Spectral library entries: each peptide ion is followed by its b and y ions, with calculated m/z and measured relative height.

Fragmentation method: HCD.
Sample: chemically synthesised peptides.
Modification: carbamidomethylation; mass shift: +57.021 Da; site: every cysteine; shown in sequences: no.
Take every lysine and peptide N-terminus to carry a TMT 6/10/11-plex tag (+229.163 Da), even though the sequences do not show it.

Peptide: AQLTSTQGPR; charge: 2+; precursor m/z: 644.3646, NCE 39
> 175.12[100] = y1
> 272.17[16] = y2
> 329.19[9] = y3
> 429.27[43] = b2
> 542.35[25] = b3
> 643.40[21] = b4
> 645.33[29] = y6
> 730.43[29] = b5
> 746.38[21] = y7
> 831.48[21] = b6
> 859.46[20] = y8
> 959.54[22] = b7
> 987.52[35] = y9
> 1016.56[22] = b8

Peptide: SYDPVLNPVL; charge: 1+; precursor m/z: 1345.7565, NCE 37
> 317.20[13] = b1
> 328.22[3] = y3
> 480.27[10] = b2
> 595.29[100] = b3
> 692.35[16] = b4
> 791.41[22] = b5
> 904.50[9] = b6
> 1018.54[7] = b7

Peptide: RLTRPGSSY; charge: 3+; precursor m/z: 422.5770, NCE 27
> 182.08[100] = y1
> 193.64[26] = b1^2
> 269.11[33] = y2
> 300.71[5] = b3^2
> 378.76[33] = b4^2
> 455.79[8] = b6^2
> 499.31[13] = b7^2
> 510.22[26] = y5
> 542.82[33] = b8^2
> 767.37[10] = y7
> 880.45[15] = y8

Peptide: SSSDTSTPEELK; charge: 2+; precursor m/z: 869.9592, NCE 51
> 317.20[40] = b1
> 376.28[26] = y1
> 404.23[20] = b2
> 489.36[13] = y2
> 491.27[16] = b3
> 606.29[100] = b4
> 618.40[5] = y3
> 707.34[19] = b5
> 747.45[2] = y4
> 794.37[12] = b6
> 844.50[3] = y5
> 895.42[2] = b7

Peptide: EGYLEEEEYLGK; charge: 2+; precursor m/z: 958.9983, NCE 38
> 359.21[59] = b1
> 376.28[51] = y1
> 416.23[53] = b2
> 433.30[100] = y2
> 546.38[54] = y3
> 579.30[96] = b3
> 692.38[52] = b4
> 709.44[49] = y4
> 821.42[59] = b5
> 838.49[23] = y5
> 950.47[52] = b6
> 967.53[24] = y6
> 1079.51[44] = b7
> 1096.57[24] = y7
> 1208.55[51] = b8
> 1225.61[17] = y8
> 1338.70[10] = y9
> 1371.62[24] = b9
> 1484.70[9] = b10

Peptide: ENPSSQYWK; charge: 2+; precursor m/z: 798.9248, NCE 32
> 359.21[78] = b1
> 376.28[66] = y1
> 473.26[100] = b2
> 562.36[54] = y2
> 562.80[4] = y7^2
> 570.31[9] = b3
> 619.82[4] = y8^2
> 657.34[15] = b4
> 725.42[41] = y3
> 744.37[18] = b5
> 853.48[15] = y4
> 872.43[41] = b6
> 940.51[21] = y5
> 1027.54[15] = y6
> 1035.49[37] = b7
> 1124.59[80] = y7
> 1221.57[21] = b8
> 1238.64[34] = y8

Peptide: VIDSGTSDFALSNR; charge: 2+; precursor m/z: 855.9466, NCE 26
> 175.12[17] = y1
> 289.16[3] = y2
> 329.24[62] = b1
> 376.19[8] = y3
> 442.32[27] = b2
> 455.22[2] = y8^2
> 489.28[5] = y4
> 557.35[100] = b3
> 560.32[4] = y5
> 644.38[8] = b4
> 701.40[6] = b5
> 707.38[79] = y6
> 802.45[6] = b6
> 822.41[3] = y7
> 889.48[4] = b7
> 909.44[6] = y8
> 1004.51[67] = b8
> 1010.49[5] = y9
> 1067.51[9] = y10
> 1151.58[8] = b9
> 1154.54[76] = y11
> 1222.62[13] = b10
> 1269.57[27] = y12
> 1335.70[12] = b11
> 1382.65[40] = y13
> 1422.73[3] = b12
> 1536.77[9] = b13

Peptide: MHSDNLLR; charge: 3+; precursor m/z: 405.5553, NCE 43
> 175.12[55] = y1
> 249.64[14] = b2^2
> 288.20[20] = y2
> 293.15[6] = b3^2
> 350.67[8] = b4^2
> 361.21[100] = b1
> 401.29[11] = y3
> 407.69[2] = b5^2
> 498.27[12] = b2
> 515.33[20] = y4
> 630.36[6] = y5
> 700.33[3] = b4
> 717.39[5] = y6